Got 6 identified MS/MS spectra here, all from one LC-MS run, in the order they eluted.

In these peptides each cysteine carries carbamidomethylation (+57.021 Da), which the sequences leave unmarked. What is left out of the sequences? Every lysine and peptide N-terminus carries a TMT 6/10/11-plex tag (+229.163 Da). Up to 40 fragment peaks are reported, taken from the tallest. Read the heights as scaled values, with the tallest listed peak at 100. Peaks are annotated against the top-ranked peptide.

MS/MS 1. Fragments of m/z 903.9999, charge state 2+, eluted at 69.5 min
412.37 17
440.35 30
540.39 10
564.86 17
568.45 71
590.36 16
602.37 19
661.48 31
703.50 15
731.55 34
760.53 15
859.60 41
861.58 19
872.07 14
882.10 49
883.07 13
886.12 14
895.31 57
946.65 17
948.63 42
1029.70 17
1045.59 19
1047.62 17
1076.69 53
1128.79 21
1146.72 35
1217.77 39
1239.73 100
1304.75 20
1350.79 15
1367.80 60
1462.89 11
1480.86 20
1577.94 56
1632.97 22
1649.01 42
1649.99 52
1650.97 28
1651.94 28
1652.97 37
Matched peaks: 412.37 = a2; 440.35 = b2; 540.39 = a3; 568.45 = b3; 590.36 = y6; 661.48 = y7; 703.50 = a4; 731.55 = b4; 760.53 = y8; 859.60 = b5; 861.58 = y9; 895.31 = precursor-H2O^2+; 946.65 = b6; 948.63 = y10; 1029.70 = b7-H2O; 1047.62 = b7; 1076.69 = y11; 1128.79 = b8-H2O; 1146.72 = b8; 1217.77 = b9; 1239.73 = y12; 1304.75 = b10; 1350.79 = y13-NH3; 1367.80 = y13; 1462.89 = b12; 1480.86 = y14; 1632.97 = b14
ID: PLQYQSTVASGTVAR
Match probability: 99%
Modified residues: only the fixed ones | Monoisotopic mass: 1805.9839 Da | Organism: Homo sapiens | Order not fixed by the main ion series: G11-T12, V13-A14

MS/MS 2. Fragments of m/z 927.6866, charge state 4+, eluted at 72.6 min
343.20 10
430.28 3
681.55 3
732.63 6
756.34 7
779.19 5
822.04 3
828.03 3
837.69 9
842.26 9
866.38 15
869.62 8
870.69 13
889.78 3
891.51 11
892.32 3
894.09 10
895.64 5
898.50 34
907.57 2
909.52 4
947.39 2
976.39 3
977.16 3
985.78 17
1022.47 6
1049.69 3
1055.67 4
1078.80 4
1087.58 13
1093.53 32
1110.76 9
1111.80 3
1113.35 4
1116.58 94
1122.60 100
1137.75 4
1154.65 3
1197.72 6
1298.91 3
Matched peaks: 343.20 = y3 or b1; 430.28 = y4; 681.55 = b5; 866.38 = b23^3+; 869.62 = y16^2+; 907.57 = b7; 985.78 = b17^2+; 1022.47 = b8; 1093.53 = b29^3+ or y10-H2O; 1122.60 = b30^3+ or y32^3+; 1137.75 = b9; 1298.91 = b23^2+
ID: LLGPAPEDDGGHNDHSQPQASQDQDSHTLSPQV selected as M+1
Match probability: 98%
Modified residues: only the fixed ones | Monoisotopic mass: 3705.7094 Da | Organism: Homo sapiens | Order not fixed by the main ion series: L1-A5, P6-E7, G10-Q17, P18-D23, Q24-L29, S30-V33

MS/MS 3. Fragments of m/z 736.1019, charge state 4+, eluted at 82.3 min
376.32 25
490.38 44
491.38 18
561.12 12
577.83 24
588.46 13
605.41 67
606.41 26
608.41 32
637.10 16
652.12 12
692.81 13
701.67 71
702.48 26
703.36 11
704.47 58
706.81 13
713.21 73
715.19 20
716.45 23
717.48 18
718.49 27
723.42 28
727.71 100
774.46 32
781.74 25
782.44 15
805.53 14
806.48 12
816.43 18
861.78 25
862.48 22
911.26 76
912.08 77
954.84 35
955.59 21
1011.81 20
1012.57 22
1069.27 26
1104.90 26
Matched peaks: 376.32 = y1; 490.38 = y2; 491.38 = y2 isotope; 588.46 = y3-NH3; 605.41 = y3; 606.41 = y3 isotope; 608.41 = b8^2+; 652.12 = b9^2+; 701.67 = b10^2+; 716.45 = y4-H2O; 723.42 = b5-NH3; 781.74 = b11^2+; 805.53 = y5; 861.78 = b12^2+; 911.26 = b13^2+; 954.84 = b14^2+; 1011.81 = b15^2+
ID: RPIGSWECSVCCVSNNAEDNK selected as M+1
Match probability: 98%
Modified residues: only the fixed ones | Monoisotopic mass: 2939.3730 Da | Organism: Homo sapiens | Order not fixed by the main ion series: R1-C8, A17-E18

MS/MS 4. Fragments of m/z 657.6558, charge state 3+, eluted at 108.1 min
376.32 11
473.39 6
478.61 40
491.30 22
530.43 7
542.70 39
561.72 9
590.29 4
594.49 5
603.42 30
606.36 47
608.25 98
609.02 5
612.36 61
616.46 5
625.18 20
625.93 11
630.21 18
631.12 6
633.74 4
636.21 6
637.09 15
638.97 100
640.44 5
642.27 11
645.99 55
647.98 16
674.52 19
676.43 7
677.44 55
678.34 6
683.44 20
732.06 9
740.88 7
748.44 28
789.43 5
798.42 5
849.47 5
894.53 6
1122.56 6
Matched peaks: 376.32 = y1; 491.30 = y2; 530.43 = y8-H2O^2+; 561.72 = b7^2+; 603.42 = b8-H2O^2+; 606.36 = y3; 612.36 = b8^2+; 638.97 = b9-H2O^2+; 647.98 = b9^2+; 674.52 = b10-H2O^2+; 676.43 = b4; 677.44 = y4; 678.34 = y4 isotope; 683.44 = b10^2+; 732.06 = b11-H2O^2+; 740.88 = b11^2+; 748.44 = y5; 789.43 = b12-H2O^2+; 798.42 = b12^2+; 849.47 = y6; 894.53 = b5; 1122.56 = b7
ID: LGEM[Oxidation]W[Dioxidation]NNTAADDK
Match probability: 85%
Modified residues: oxidation on M4 and dioxidation on W5 | Monoisotopic mass: 1969.9457 Da | Order not fixed by the main ion series: L1-M4

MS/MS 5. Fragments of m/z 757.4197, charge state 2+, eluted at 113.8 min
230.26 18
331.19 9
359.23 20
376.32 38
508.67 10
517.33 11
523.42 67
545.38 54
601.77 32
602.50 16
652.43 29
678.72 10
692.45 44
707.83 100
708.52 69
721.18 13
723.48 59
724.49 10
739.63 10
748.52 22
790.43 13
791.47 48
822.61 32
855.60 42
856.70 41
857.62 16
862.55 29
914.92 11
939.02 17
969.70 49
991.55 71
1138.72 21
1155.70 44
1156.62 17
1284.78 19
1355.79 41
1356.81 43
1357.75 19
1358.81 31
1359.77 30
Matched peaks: 331.19 = a1; 359.23 = b1; 376.32 = y1; 517.33 = a3; 523.42 = y2; 545.38 = b3; 652.43 = y3; 692.45 = b4; 723.48 = y4; 724.49 = y4 isotope; 748.52 = precursor-H2O^2+; 791.47 = b5; 822.61 = y5; 862.55 = b6; 969.70 = y6; 991.55 = b7; 1138.72 = b8 or y8-NH3; 1155.70 = y8; 1156.62 = y8 isotope
ID: EGEFVAQ[Deamidated]FK
Match probability: 99%
Modified residues: deamidation on Q7 | Monoisotopic mass: 1512.8230 Da | Organism: Homo sapiens | Order not fixed by the main ion series: G2-E3

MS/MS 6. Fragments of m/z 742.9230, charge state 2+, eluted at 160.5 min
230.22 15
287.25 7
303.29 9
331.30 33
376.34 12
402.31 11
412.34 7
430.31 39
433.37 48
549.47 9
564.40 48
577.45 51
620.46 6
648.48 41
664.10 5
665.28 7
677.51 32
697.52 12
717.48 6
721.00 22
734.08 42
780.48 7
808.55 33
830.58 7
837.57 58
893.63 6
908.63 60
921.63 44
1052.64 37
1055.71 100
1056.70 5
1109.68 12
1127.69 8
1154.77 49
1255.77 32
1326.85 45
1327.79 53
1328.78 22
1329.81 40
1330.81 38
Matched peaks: 303.29 = a1; 331.30 = b1; 376.34 = y1; 402.31 = a2; 412.34 = b2-H2O; 430.31 = b2; 433.37 = y2; 549.47 = a3; 564.40 = y3; 577.45 = b3; 620.46 = a4; 648.48 = b4; 677.51 = y4; 734.08 = precursor-H2O^2+; 780.48 = a5; 808.55 = b5; 837.57 = y5; 893.63 = a6; 908.63 = y6; 921.63 = b6; 1052.64 = b7; 1055.71 = y7; 1056.70 = y7 isotope; 1109.68 = b8; 1154.77 = y8
ID: TVFACLMGK
Match probability: 99%
Modified residues: only the fixed ones | Monoisotopic mass: 1483.8297 Da | Specificity: one end was not made by the enzyme | Order not fixed by the main ion series: none

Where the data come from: Taxon: Homo sapiens. Experimental condition: run type: fraction series; strain: Jurkat; material: cells; health: T-cell acute lymphoblastic leukemia cell line; time: 4 hours; tmt channels: vehicle (DMSO) x3, ALV1 1 µM, ALV2 1 µM; fraction: 18. The sample was digested using trypsin. These are CID spectra acquired on Orbitrap Fusion Lumos. Low-resolution MS/MS; allow 0.5 m/z on fragment masses.